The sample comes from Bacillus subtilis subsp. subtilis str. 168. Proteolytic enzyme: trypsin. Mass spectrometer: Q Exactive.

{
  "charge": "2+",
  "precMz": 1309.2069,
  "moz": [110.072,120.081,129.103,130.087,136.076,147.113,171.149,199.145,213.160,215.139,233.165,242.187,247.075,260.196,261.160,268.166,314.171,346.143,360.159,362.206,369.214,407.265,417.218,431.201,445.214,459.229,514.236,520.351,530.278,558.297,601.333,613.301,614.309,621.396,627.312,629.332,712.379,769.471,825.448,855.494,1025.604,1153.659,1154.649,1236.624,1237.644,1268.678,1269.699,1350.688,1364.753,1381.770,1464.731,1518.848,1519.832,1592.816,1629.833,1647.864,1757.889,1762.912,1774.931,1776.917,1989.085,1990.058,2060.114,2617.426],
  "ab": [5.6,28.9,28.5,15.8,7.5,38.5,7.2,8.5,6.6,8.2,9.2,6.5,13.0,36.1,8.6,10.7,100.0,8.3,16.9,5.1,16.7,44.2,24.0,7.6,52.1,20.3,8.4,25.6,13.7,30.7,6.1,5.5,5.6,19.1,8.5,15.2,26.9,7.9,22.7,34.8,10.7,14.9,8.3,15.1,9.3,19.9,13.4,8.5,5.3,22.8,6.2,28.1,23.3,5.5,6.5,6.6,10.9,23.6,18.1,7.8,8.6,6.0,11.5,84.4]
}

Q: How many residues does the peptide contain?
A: Its length is 23 residues.

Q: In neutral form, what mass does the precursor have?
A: Take the m/z, subtract 1.00728, multiply what remains by 2, and you get 2616.399 Da.

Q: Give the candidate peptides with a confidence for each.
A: VVDMIATIQQHIDQGISFTLFLK
Posterior probability: 99%

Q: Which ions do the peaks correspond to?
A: y1 at 147.113, y2 at 260.196, y3 at 407.265, y4 at 520.351, y5 at 621.396, y7 at 855.494, y9 at 1025.604, y10 at 1153.659, y11 at 1268.678, y12 at 1381.770, y13 at 1518.848, y15 at 1774.931, y17 at 1989.085, y18 at 2060.114, b2 at 199.145, b3 at 314.171, b4 at 445.214, b5 at 558.297, b6 at 629.332, b11 at 1236.624, b13 at 1464.731, b14 at 1592.816, b16 at 1762.912, y1-H2O at 129.103, y1-NH3 at 130.087, y2-H2O at 242.187, y12-NH3 at 1364.753, y14-NH3 at 1629.833, y15-NH3 at 1757.889, b7-H2O at 712.379, b8-H2O at 825.448, a2 at 171.149, a4 at 417.218, a6 at 601.333, internal-TI at 215.139, internal-LF-CO at 233.165, internal-DM at 247.075, internal-LF at 261.160, internal-VDM at 346.143, internal-DMI at 360.159, internal-FTL at 362.206, internal-VDMI at 459.229, imm H at 110.072, imm F at 120.081

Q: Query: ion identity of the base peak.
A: m/z 314.171, ion b3, the first 3 residues (VVD), charge 1+.

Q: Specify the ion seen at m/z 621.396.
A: That's y5 at m/z 621.396, in other words the last 5 residues (TLFLK), charge 1+.